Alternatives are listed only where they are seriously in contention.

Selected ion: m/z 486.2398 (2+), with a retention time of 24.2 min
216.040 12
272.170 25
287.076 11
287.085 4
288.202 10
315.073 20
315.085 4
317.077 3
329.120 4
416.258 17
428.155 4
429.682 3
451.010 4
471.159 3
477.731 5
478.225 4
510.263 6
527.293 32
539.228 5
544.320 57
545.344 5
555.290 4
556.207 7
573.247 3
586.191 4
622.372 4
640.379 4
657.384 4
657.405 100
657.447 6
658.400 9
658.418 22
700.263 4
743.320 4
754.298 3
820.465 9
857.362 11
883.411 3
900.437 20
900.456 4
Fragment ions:
288.202	y_2 +LR
416.258	y_3 +Q
544.320	y_4 +Q
657.405	y_5 +L
900.437	y_6 +Y(ph)
315.073	b_2 +AY(ph)
428.155	b_3 +L
556.207	b_4 +Q
527.293	y_4-NH3
640.379	y_5-NH3
883.411	y_6-NH3
287.076	a_2
477.731	prec-NH3²⁺
216.040	Imm-Y(ph)
Peptide: AY(ph)LQQLR [confident, 99%]
PTMs: phosphorylation on Y2
Formula: C40H67N12O14P
Monoisotopic mass: 970.4637 Da
Error: +1.4 ppm
Matched intensity: 65%
Bond coverage: 5 of 6
Protein's organism: Homo sapiens
Neutral mass: 970.465 Da

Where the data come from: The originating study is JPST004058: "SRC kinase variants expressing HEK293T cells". Organism: Homo sapiens. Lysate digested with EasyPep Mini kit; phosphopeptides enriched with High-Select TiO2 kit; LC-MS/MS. Recorded for this sample: strain: HEK293T; material: cell lysate; extract: TiO2 phosphopeptide enrichment. Peptides were produced with trypsin as the protease.